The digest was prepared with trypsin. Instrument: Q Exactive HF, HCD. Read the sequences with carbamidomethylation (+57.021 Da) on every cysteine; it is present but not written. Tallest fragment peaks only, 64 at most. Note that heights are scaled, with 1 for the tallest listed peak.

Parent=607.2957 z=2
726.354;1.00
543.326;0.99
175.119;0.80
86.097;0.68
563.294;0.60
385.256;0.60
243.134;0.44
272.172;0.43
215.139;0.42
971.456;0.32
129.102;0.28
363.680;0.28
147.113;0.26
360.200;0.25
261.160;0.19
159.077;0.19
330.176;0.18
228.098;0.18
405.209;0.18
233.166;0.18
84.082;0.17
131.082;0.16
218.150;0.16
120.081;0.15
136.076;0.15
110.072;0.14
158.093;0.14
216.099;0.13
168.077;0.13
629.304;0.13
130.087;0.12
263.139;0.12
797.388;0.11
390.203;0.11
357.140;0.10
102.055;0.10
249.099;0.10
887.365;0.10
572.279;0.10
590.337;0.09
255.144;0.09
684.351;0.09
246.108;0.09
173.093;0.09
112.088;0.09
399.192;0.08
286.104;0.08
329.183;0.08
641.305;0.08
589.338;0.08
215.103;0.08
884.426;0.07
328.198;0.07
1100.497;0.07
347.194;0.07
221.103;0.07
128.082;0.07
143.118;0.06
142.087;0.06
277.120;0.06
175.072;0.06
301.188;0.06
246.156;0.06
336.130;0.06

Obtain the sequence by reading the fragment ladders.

Since the precursor at m/z 607.2957 has charge 2+, its neutral mass is 1212.577 Da.

Reading from the C-terminal end, the y series starts at water plus a proton (19.018):
y1 175.119: +156.101 = R
y3 360.200: +185.081 = a gap that could be A + N, or G + Q
y5 572.279: +212.079 = a gap that could be D + P
y6 629.304: +57.025 = G
y7 726.354: +97.050 = P
y8 797.388: +71.034 = A
y9 884.426: +87.038 = S
y10 971.456: +87.030 = S
y11 1100.497: +129.041 = E
MH+ exceeds the last y ion by 113.09, corresponding to L/I

Together the steps give LESSAPG<212.079><185.081>R, with each open stretch written as its mass. I and L are not distinguished.

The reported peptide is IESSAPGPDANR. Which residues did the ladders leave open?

212.079 Da is PD, whose residues add up to 212.080.
185.081 Da is AN, whose residues add up to 185.080.
Peptide mass: 1212.573 Da (calculated).

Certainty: confident, 99%
Marked peaks:
y7 726.354
y1 175.119
imm(L/I) 86.097
b2 243.134
a2 215.139
y10 971.456
y7²⁺ 363.680
y3 360.200
internal SSA-H2O 228.098
y1-NH3 158.093
y6 629.304
y8 797.388
imm(E) 102.055
y5 572.279
internal SSA 246.108
imm(R-NH3) 112.088
y9 884.426
y11 1100.497